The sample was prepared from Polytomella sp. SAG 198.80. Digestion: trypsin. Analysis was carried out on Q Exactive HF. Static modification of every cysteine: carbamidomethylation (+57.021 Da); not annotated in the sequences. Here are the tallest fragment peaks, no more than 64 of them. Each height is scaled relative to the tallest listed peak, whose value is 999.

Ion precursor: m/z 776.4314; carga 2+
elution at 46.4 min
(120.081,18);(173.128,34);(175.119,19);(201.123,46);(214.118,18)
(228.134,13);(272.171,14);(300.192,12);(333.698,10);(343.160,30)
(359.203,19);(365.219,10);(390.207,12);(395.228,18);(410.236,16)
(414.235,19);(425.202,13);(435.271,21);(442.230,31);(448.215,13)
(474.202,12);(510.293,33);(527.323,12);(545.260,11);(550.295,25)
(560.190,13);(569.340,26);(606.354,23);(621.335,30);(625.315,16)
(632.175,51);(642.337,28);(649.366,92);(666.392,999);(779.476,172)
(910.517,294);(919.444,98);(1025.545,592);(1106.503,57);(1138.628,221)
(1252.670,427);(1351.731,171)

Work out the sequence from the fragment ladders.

Converting the precursor at m/z 776.4314 (2+) to neutral mass gives 1550.848 Da.

Start at 19.018 (water plus a proton) and follow the y series from the C-terminus:
y1 175.119: +156.101 = R
y2 272.171: +97.052 = P
y3 359.203: +87.032 = S
y5 569.340: +210.137 = tentatively L/I + P, order unknown
y6 666.392: +97.052 = P
y7 779.476: +113.084 = L/I
y8 910.517: +131.041 = M
y9 1025.545: +115.028 = D
y10 1138.628: +113.083 = L/I
y11 1252.670: +114.042 = N
y12 1351.731: +99.061 = V
Mass difference, last y ion to MH+: 200.12 = tentatively L/I + S, or T + V, order unknown

The b-ion series, read from the N-terminus, with a start of 1.007 (one proton):
b2 201.123: +200.116 = tentatively L/I + S, or T + V, order unknown
b3 300.192: +99.069 = V
b4 414.235: +114.043 = N
b5 527.323: +113.088 = L/I

So far the sequence reads <gap 200.116>VNLDMLP<gap 210.137>SPR, with masses in place of the unread parts. Any L could be I.

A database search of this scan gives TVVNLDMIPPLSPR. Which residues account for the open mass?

TV weighs 200.116, for the gap of 200.116.
PL weighs 210.137, for the gap of 210.137.
The whole peptide comes to 1550.849 Da, against 1550.848 measured.

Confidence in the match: firm
Fragment annotation:
175.119 → y1+
272.171 → y2+
359.203 → y3+
569.340 → y5+
666.392 → y6+
779.476 → y7+
910.517 → y8+
1025.545 → y9+
1138.628 → y10+
1252.670 → y11+
1351.731 → y12+
201.123 → b2+
300.192 → b3+
414.235 → b4+
527.323 → b5+
649.366 → y6-NH3+
510.293 → b5-NH3+
625.315 → b6-NH3+
173.128 → a2+
214.118 → internal VN
228.134 → internal NL
343.160 → internal NLD
395.228 → internal PPLS
442.230 → internal VNLD
474.202 → internal NLDM